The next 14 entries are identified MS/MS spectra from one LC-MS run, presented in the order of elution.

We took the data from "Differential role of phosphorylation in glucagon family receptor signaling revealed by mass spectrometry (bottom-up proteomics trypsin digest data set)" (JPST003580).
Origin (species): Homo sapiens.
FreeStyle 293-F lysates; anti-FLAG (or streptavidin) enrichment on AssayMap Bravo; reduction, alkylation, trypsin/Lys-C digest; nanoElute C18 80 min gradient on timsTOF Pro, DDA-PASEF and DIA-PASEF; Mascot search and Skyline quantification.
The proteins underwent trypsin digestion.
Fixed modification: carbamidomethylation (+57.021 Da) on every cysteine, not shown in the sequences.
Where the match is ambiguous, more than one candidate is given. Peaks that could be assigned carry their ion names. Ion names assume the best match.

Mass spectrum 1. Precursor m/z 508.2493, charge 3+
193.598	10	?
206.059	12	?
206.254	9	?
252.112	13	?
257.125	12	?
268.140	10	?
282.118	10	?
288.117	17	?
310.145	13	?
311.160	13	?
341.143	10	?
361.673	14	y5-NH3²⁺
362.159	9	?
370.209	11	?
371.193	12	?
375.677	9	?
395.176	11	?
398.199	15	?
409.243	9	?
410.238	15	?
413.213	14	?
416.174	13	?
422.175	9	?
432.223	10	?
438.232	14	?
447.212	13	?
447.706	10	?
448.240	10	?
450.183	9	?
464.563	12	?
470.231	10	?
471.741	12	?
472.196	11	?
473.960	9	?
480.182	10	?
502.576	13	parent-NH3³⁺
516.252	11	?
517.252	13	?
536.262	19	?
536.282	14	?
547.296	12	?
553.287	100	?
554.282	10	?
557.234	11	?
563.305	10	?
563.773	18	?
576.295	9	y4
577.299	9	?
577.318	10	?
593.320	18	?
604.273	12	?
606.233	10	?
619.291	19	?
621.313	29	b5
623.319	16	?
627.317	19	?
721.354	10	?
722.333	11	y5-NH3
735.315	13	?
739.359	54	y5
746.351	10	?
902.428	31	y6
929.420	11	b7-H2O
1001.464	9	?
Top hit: FTVSWYYRMNR 90%
Cleavages seen: 3 of 10 | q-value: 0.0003 | Observed mass: 1521.726 Da

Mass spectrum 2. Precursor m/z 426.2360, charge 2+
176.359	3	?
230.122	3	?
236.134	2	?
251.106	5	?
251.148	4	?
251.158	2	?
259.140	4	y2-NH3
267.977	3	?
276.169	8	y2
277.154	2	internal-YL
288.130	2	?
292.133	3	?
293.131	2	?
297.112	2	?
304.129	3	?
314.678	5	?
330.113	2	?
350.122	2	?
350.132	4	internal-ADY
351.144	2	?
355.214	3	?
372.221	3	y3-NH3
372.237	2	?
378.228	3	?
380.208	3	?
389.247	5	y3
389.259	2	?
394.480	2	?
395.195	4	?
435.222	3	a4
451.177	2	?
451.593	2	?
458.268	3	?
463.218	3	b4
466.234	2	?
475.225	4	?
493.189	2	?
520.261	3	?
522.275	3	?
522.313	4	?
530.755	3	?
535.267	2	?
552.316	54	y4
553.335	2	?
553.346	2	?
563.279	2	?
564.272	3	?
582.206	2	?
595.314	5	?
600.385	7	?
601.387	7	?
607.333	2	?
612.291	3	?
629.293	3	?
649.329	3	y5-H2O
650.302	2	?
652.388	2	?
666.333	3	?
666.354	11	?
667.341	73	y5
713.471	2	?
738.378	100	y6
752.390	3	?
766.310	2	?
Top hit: IADYLTR 99%
Cleavages seen: 5 of 6 | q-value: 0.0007 | Observed mass: 850.457 Da

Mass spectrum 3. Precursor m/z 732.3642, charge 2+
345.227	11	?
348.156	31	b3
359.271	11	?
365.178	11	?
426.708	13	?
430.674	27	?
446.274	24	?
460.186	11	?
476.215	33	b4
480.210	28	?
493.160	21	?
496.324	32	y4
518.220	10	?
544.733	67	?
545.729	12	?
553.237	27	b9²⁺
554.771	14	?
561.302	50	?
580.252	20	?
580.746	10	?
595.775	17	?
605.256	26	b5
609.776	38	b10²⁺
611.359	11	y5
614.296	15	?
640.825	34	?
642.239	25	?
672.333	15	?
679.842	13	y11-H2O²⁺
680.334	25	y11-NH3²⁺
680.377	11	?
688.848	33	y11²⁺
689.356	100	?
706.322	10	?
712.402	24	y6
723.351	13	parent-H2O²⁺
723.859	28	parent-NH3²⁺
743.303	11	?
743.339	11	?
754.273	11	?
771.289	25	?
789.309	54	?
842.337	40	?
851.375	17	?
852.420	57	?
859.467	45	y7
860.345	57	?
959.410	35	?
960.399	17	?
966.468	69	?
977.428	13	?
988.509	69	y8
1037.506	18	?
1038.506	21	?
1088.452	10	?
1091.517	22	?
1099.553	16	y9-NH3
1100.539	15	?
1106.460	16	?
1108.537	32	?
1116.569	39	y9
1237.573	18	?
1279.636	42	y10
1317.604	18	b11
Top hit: SPYQEFTDHLVK 99%
Cleavages seen: 11 of 11 | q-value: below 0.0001 | Observed mass: 1462.714 Da

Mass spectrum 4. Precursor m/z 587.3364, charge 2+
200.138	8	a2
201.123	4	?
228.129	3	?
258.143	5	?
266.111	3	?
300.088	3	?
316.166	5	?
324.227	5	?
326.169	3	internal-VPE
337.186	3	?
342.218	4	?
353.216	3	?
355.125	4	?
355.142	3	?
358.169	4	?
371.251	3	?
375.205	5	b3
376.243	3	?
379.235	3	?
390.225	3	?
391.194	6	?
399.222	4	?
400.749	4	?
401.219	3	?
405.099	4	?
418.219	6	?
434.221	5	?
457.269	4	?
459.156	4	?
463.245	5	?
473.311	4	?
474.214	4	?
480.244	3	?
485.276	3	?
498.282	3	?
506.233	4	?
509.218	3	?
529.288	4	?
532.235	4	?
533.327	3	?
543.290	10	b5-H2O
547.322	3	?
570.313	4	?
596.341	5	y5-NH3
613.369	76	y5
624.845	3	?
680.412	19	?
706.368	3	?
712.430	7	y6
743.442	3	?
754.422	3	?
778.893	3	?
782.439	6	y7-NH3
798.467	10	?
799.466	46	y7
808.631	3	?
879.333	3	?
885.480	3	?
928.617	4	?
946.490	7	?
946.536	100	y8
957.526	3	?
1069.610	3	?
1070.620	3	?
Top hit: NIFSVPEIVR 90%
Cleavages seen: 4 of 9 | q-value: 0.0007 | Observed mass: 1172.658 Da

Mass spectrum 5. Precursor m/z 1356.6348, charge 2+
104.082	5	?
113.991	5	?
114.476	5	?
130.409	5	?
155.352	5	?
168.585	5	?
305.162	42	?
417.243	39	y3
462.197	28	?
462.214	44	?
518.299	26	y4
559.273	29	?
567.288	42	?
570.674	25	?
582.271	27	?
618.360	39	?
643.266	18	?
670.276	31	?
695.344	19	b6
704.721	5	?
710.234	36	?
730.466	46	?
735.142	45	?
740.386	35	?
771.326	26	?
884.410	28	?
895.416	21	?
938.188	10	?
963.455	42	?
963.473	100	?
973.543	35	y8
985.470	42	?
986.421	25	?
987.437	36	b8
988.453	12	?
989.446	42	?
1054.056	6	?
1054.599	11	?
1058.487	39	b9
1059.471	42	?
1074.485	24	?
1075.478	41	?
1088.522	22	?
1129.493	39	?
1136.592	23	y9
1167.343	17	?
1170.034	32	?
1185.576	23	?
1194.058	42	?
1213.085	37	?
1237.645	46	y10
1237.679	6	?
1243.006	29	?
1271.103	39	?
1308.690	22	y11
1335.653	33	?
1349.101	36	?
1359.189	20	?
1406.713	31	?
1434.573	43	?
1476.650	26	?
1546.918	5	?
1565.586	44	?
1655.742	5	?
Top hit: GDFYVIEYAACDATYNEIVTLER 90%
Cleavages seen: 9 of 22 | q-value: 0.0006 | Observed mass: 2711.255 Da

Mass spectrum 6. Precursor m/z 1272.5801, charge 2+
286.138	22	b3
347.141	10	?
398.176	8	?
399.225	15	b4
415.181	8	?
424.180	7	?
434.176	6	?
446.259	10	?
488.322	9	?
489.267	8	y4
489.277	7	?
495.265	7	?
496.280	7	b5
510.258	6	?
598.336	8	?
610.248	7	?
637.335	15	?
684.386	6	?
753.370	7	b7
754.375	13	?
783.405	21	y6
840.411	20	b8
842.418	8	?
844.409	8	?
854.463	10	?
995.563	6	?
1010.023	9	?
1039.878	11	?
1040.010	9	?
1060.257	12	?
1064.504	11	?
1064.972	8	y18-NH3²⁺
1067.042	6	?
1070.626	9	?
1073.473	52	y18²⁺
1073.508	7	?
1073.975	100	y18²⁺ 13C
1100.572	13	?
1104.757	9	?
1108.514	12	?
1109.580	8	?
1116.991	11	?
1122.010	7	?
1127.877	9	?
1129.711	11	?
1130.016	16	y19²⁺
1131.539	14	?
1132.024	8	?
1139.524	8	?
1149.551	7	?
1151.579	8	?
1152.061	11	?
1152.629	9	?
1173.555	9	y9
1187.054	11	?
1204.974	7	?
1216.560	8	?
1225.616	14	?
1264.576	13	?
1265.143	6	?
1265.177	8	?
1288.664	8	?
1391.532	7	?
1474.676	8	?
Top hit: DAVLPEQSPGDFDFNEFFNLDK 90%
Cleavages seen: 8 of 21 | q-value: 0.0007 | Observed mass: 2543.146 Da

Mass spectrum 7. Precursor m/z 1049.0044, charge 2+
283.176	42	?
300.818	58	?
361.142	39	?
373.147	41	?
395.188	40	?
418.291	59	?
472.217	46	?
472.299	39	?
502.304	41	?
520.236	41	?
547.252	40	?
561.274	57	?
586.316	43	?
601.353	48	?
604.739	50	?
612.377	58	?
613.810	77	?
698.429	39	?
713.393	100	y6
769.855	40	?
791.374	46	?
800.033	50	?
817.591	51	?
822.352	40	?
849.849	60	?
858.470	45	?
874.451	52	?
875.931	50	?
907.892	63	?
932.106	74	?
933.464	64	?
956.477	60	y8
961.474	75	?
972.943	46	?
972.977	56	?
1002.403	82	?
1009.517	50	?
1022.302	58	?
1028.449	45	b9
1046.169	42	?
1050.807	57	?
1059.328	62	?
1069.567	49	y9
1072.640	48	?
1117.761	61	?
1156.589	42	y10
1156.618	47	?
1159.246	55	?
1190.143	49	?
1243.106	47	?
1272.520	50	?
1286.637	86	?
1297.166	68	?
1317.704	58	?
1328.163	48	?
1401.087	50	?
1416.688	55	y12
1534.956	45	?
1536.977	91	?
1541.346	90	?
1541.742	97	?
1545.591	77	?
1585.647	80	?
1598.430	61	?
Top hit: SFIGEFMESLQDPDLNVR 90%
Cleavages seen: 5 of 17 | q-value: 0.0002 | Observed mass: 2095.994 Da

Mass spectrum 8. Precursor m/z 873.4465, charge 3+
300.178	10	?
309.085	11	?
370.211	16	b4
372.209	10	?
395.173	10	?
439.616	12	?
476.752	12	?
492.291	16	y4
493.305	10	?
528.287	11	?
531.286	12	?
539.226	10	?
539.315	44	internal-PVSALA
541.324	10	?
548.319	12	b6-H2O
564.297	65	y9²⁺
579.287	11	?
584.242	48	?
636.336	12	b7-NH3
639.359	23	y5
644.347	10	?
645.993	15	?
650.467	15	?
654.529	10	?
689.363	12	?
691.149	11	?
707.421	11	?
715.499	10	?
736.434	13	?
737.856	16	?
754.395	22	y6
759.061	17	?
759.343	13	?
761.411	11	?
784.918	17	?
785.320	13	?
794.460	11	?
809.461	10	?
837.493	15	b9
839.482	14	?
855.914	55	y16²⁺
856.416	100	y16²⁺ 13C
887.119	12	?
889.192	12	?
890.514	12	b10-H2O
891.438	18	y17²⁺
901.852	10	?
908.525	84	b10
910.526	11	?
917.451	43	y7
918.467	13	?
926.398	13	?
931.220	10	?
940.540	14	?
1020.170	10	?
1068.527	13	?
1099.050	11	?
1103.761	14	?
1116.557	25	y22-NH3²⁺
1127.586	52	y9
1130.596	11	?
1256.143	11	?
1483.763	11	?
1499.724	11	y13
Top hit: AQVAPVSALAPGGNSGNPIYDFFLGR 90%
Cleavages seen: 9 of 25 | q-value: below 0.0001 | Observed mass: 2617.318 Da

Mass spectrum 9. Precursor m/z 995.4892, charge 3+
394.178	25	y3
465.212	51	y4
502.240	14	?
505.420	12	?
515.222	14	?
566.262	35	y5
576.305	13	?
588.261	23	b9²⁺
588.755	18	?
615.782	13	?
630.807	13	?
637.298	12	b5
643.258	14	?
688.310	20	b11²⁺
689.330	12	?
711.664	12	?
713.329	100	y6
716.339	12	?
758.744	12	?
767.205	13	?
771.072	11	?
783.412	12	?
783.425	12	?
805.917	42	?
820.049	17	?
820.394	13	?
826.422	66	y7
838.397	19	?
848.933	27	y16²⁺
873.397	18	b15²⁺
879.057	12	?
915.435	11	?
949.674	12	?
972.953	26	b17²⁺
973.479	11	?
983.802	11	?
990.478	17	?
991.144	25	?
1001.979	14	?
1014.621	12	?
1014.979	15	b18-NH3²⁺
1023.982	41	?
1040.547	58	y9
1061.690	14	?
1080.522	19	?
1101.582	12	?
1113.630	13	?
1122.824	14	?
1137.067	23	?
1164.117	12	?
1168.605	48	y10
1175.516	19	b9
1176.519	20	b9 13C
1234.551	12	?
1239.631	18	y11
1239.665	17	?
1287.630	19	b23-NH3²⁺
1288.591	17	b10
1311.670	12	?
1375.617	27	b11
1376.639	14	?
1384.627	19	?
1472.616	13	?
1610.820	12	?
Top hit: M(+15.99)KFDVFEDFISPTTAAQTLLFTACSK 90%
Cleavages seen: 12 of 25 | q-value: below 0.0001 | Observed mass: 2983.446 Da

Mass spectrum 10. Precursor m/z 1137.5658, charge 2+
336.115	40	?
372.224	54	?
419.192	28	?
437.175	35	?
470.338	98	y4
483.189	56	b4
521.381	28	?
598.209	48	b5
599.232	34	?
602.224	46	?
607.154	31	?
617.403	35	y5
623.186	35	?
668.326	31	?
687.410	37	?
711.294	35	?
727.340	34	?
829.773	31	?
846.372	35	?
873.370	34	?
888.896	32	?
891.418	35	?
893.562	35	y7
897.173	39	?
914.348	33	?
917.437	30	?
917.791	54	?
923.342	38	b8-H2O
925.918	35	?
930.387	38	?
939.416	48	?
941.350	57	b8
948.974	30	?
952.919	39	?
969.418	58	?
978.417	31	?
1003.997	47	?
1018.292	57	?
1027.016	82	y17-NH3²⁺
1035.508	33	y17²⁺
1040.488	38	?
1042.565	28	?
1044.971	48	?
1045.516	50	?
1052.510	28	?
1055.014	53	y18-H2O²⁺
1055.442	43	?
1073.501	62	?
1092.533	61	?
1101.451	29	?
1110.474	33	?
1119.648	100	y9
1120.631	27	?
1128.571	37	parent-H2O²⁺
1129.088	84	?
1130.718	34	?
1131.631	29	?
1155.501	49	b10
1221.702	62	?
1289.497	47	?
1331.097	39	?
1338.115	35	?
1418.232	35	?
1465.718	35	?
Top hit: FGYDDDLDLTPEYLFPLLK 90%
Cleavages seen: 8 of 18 | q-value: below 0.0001 | Observed mass: 2273.117 Da

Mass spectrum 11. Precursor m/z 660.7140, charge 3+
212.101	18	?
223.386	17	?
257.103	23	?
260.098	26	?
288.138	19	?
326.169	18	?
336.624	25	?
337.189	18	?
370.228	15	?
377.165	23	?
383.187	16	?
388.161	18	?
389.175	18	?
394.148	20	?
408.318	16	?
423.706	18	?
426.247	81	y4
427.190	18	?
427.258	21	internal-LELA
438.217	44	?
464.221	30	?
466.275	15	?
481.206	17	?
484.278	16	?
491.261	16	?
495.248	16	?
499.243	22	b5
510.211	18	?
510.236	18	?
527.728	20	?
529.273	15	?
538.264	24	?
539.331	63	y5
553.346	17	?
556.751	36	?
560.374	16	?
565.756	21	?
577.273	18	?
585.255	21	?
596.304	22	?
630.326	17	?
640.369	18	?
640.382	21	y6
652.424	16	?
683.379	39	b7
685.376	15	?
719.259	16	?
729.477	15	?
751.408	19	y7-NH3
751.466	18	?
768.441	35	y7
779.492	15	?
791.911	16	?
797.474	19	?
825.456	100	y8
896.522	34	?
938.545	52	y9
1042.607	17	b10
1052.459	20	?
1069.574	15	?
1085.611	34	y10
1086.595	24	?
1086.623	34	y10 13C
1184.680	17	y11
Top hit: AQGLELALVFLGQTLGPPR 99%
Cleavages seen: 10 of 18 | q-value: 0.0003 | Observed mass: 1979.120 Da

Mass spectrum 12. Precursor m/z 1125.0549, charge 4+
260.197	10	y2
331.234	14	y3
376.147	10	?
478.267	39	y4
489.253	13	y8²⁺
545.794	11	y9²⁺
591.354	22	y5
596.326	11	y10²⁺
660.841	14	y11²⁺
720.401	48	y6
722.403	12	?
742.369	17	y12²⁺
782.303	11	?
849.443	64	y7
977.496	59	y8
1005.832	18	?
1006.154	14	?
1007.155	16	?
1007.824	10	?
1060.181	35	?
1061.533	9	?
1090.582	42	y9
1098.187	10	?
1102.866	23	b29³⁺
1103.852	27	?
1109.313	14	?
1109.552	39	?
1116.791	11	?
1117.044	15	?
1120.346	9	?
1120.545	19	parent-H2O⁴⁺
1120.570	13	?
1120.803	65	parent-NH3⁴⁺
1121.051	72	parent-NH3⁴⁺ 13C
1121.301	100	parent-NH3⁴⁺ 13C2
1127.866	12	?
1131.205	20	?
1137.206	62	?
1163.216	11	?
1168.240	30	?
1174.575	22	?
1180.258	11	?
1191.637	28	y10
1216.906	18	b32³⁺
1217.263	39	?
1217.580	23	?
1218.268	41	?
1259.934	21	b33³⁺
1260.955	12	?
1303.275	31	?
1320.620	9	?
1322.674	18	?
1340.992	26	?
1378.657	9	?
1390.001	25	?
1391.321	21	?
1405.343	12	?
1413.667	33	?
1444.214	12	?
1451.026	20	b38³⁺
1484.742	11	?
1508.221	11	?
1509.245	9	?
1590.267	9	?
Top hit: QGVDADINGLRQVLDNLTMEKSDLEMQYETLQEELM(+15.99)ALK 90%
Cleavages seen: 12 of 38 | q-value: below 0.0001 | Observed mass: 4496.190 Da

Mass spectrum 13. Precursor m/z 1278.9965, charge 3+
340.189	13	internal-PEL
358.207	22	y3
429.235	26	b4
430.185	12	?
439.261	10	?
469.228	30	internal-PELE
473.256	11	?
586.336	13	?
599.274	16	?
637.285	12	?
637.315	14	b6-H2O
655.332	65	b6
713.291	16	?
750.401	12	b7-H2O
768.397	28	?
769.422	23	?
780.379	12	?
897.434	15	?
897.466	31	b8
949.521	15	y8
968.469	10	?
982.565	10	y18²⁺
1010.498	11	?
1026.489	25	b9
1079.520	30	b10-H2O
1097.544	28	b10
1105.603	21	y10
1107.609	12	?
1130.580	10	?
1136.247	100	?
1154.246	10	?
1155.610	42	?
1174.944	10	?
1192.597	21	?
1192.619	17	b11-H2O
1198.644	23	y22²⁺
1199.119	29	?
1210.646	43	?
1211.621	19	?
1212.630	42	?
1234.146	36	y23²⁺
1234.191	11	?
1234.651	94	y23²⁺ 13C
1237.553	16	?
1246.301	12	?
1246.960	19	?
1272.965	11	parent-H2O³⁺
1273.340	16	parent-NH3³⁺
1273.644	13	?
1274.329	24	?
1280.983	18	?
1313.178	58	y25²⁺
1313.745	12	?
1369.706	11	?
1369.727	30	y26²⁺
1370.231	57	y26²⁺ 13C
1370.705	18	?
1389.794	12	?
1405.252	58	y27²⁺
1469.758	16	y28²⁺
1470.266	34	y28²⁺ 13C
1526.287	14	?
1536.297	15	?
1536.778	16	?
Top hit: VTLDPELEEALASASDTELYDLAAVLGVHNLLNNPK 90%
Cleavages seen: 12 of 35 | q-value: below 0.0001 | Observed mass: 3833.968 Da

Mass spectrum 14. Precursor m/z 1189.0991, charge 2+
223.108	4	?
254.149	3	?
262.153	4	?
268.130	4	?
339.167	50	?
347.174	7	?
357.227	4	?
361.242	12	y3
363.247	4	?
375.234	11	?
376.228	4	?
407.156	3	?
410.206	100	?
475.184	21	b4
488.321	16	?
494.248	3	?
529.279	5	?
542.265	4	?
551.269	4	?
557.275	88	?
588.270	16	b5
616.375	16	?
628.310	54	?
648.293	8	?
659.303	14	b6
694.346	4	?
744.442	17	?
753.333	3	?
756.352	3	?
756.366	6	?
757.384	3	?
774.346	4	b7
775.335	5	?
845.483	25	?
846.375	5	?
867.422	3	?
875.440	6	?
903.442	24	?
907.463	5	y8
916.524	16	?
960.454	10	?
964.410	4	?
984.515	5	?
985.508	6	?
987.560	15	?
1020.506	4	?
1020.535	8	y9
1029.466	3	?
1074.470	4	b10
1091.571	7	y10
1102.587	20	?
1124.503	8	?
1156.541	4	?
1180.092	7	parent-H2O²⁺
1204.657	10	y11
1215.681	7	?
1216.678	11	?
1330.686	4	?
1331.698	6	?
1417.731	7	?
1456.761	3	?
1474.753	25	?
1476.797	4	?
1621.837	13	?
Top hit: (-17.03)-QTFDLADAQTVLALSECAVTLK 90%
Cleavages seen: 10 of 21 | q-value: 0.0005 | Observed mass: 2376.184 Da